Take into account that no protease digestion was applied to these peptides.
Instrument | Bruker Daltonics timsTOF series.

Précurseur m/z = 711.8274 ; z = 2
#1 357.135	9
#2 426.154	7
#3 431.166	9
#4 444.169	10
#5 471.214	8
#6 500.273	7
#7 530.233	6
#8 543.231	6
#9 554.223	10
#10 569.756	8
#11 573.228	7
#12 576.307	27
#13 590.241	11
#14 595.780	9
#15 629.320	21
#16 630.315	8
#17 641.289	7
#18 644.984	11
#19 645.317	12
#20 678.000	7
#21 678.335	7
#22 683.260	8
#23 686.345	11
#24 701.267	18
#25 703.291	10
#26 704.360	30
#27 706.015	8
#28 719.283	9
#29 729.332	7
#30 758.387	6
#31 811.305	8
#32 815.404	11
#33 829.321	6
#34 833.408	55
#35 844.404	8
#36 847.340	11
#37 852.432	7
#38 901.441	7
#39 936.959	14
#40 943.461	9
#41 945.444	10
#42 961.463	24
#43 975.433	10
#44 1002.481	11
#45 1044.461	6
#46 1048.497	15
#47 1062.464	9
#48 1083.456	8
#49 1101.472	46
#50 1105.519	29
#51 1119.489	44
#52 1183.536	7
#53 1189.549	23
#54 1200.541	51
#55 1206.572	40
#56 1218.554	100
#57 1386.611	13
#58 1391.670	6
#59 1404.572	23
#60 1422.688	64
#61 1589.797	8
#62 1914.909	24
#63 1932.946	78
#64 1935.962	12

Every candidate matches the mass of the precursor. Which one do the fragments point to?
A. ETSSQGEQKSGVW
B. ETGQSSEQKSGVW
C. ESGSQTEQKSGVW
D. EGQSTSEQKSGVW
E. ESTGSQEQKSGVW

Candidate E, ESTGSQEQKSGVW.

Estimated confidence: high, 99%
Peak identities:
357.135: b4-H2O
444.169: b5-H2O
576.307: y5
590.241: b6
686.345: y6-H2O
701.267: b7-H2O
704.360: y6
719.283: b7
815.404: y7-H2O
829.321: b8-H2O
833.408: y7
847.340: b8
943.461: y8-H2O
961.463: y8
975.433: b9
1044.461: b10-H2O
1048.497: y9
1062.464: b10
1101.472: b11-H2O
1105.519: y10
1119.489: b11
1189.549: y11-NH3
1200.541: b12-H2O
1206.572: y11
1218.554: b12